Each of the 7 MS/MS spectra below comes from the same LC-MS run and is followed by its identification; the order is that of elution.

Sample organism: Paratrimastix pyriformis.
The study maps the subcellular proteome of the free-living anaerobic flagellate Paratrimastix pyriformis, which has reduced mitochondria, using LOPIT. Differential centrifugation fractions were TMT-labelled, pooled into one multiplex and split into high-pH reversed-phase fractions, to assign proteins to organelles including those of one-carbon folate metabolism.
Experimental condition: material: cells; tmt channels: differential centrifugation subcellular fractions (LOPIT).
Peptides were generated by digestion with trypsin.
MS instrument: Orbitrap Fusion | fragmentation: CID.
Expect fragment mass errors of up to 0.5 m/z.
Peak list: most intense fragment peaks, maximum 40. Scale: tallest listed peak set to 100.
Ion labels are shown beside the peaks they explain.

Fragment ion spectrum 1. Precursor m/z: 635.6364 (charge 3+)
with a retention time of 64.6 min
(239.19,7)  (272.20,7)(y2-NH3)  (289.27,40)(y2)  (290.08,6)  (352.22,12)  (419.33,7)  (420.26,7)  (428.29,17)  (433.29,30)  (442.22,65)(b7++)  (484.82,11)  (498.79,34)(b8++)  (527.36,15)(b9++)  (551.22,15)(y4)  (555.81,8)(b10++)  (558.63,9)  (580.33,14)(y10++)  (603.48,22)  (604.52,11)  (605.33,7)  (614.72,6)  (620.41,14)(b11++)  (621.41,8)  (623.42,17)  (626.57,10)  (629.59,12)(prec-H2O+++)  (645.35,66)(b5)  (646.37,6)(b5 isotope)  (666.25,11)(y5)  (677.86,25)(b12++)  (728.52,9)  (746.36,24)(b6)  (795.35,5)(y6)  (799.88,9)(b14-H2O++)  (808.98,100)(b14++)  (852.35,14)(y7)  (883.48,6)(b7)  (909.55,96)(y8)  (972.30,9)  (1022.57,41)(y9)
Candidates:
1. (tmt)-ATAGN(deam)THLGGEDFDNR, 0.95
Modified residues: a TMT 6/10/11-plex tag on the N-terminus and deamidation on N5; Precursor neutral mass: 1903.887 Da

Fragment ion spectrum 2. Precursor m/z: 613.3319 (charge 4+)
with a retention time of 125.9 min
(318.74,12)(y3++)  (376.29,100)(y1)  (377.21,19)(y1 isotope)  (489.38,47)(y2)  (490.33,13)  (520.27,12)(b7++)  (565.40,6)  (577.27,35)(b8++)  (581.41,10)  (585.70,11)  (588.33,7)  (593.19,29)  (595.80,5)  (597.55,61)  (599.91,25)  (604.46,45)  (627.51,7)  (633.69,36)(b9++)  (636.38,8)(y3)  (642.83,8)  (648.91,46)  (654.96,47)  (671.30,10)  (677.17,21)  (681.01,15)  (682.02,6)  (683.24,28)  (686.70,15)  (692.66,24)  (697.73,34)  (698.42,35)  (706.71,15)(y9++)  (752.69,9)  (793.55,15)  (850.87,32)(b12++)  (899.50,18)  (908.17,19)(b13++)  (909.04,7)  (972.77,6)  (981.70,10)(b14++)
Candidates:
1. (tmt)-YPIEHGIILEW(kyn)DDM(ox)LK(tmt), 0.85
2. another sequence or form, 0.15
Modified residues: a TMT 6/10/11-plex tag on the N-terminus, oxidation to kynurenine on W11, oxidation on M14 and a TMT 6/10/11-plex tag on K16; Protein match: Actin 2 (PAPYR_5869, A0ABQ8UGT6); Precursor neutral mass: 2449.298 Da

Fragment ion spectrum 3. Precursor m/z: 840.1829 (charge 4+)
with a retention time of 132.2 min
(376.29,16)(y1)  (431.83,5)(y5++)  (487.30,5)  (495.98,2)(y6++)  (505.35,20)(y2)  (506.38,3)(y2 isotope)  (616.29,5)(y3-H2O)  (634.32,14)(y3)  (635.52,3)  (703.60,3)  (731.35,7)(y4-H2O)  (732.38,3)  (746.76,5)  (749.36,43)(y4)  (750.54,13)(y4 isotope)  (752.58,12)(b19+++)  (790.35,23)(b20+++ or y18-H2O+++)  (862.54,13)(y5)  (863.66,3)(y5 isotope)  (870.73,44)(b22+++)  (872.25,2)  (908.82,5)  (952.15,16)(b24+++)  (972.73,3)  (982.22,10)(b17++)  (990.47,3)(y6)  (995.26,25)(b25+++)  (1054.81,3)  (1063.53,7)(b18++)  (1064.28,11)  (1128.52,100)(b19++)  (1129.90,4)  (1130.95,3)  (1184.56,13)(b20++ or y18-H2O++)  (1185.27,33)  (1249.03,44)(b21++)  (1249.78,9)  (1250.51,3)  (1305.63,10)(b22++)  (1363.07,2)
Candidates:
1. TDQLTHLYTLIVHPDNTYEIQIDEEK(tmt), 0.90
Modified residues: a TMT 6/10/11-plex tag on K26; Protein match: Calnexin 1 (PAPYR_8154, A0ABQ8UFE8); Precursor neutral mass: 3356.702 Da

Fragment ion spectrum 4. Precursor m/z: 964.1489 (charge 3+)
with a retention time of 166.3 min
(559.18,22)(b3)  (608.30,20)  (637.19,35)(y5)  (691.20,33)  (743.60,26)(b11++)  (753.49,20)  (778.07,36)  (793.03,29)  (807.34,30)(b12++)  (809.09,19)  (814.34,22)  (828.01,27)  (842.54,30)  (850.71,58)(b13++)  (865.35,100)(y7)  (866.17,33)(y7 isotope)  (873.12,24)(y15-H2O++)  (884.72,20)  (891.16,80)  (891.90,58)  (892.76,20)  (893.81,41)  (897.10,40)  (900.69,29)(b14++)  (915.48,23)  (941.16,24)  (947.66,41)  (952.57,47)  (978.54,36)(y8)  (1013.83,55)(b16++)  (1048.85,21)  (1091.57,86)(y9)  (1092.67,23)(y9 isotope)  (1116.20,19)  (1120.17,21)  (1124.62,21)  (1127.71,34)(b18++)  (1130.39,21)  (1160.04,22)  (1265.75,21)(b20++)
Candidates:
1. (tmt)-SEIFSTFSDNQQSVLIQ(deam)VFEGER, 0.85
2. another sequence or form, 0.15
Modified residues: a TMT 6/10/11-plex tag on the N-terminus and deamidation on Q17; Precursor neutral mass: 2889.425 Da

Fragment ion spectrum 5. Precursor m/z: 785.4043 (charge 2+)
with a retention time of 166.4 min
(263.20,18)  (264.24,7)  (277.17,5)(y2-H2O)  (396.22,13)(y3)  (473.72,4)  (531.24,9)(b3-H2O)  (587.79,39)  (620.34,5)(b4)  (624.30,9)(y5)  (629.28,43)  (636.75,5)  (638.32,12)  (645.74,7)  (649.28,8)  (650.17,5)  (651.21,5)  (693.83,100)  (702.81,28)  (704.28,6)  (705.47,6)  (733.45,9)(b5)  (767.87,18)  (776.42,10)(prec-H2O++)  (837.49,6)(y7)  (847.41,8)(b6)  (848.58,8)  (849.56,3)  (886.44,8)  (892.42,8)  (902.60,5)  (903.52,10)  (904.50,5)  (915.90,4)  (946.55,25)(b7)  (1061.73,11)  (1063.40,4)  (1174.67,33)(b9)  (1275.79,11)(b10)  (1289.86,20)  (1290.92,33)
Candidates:
1. (tmt)-FDGALNVDITEF, 0.99
Modified residues: a TMT 6/10/11-plex tag on the N-terminus; Protein match: Tubulin alpha chain (PAPYR_3322, A0ABQ8UMB2); Precursor neutral mass: 1568.794 Da

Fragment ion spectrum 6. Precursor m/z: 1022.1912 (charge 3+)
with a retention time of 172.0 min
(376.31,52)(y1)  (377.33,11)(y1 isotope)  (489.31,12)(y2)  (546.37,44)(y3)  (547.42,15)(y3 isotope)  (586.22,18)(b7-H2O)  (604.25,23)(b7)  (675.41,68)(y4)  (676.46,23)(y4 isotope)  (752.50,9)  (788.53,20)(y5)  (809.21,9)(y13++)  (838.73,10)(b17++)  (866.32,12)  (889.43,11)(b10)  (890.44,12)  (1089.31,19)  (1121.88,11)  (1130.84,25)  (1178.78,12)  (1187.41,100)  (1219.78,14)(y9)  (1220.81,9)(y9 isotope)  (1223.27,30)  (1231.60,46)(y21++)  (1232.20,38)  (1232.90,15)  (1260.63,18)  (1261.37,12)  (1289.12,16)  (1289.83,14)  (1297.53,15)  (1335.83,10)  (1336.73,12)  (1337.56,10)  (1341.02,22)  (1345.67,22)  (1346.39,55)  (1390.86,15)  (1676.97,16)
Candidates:
1. SGAAVSMPGMMDTVLNLGLNDTTIEGLK(tmt), 0.90
Modified residues: a TMT 6/10/11-plex tag on K28; Protein match: Pyruvate, phosphate dikinase (PPDK, A0SNX6); Precursor neutral mass: 3063.552 Da

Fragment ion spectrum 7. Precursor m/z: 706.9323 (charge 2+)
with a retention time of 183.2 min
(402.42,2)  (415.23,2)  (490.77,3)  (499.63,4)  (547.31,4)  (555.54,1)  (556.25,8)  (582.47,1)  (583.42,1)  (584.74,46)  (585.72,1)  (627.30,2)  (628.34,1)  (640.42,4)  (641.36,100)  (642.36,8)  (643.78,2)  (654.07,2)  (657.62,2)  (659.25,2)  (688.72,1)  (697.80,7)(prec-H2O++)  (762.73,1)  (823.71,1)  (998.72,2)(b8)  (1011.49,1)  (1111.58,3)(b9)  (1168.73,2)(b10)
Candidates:
1. (tmt)-TAPELGSLLGIL, 0.90
Modified residues: a TMT 6/10/11-plex tag on the N-terminus; Protein match: Nuclear pore complex protein Nup85 (PAPYR_4953, A0ABQ8UMD2); Precursor neutral mass: 1411.850 Da